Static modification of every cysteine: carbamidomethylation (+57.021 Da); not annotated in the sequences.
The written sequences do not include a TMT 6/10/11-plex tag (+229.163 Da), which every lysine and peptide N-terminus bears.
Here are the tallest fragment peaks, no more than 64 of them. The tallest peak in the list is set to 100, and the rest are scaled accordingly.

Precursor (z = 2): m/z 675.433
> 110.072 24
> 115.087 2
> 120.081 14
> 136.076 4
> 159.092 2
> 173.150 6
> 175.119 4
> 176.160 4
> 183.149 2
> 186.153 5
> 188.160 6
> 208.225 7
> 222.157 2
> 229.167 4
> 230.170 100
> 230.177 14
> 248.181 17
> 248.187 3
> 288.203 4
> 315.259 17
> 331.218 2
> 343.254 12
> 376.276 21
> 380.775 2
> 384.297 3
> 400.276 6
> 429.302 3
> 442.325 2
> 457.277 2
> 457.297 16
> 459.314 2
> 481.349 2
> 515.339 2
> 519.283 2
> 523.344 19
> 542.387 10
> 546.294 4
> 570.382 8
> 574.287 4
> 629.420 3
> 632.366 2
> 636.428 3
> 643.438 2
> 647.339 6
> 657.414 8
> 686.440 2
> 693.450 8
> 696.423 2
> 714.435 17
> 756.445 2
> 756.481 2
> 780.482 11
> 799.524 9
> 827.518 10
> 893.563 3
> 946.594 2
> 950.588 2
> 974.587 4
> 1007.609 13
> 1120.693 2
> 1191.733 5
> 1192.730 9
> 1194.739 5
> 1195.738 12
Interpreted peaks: {"376.276": "y1", "523.344": "y2", "636.428": "y3", "693.450": "y4", "780.482": "y5", "893.563": "y6", "950.588": "y7", "1007.609": "y8", "343.254": "b1", "400.276": "b2", "457.297": "b3", "570.382": "b4", "657.414": "b5", "714.435": "b6", "827.518": "b7", "974.587": "b8", "696.423": "b6-18", "315.259": "a1", "429.302": "a3", "542.387": "a4", "629.420": "a5", "686.440": "a6", "799.524": "a7", "946.594": "a8", "120.081": "imm F", "230.170": "whole tag"}
Proposed peptides:
1. IGGISGIFK | 99%
Theoretical neutral mass: 1348.8484 Da
Backbone bonds with an ion: 8 of 8
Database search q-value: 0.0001
Organism: Homo sapiens
Order not shown by the fragments: none

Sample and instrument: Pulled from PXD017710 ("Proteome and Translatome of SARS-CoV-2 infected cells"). Organism(s): Homo sapiens. Experimental condition: run type: fraction series; material: cells; fraction: 8. Cleavage enzyme: trypsin. Acquisition details: instrument Q Exactive HF, fragmentation HCD.